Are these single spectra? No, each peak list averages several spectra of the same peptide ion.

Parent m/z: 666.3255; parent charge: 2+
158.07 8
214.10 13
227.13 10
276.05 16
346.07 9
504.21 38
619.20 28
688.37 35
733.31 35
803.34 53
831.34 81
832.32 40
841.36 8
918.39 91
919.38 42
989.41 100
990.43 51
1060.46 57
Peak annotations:
989.41 y9
918.39 y8
1060.46 y10
803.34 y7
990.43 y9 isotope
919.38 y8 isotope
688.37 y6
158.07 y1-NH3
Best match: EAAAADDDLSVVR
ID confidence: strong, 90%
Elemental formula: C54H90N16O23
Explained intensity: 61%
Bond coverage: 5 of 12

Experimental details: Organism(s): Zea mays. Fragmentation was carried out by HCD. Fragment tolerance: 0.5 m/z.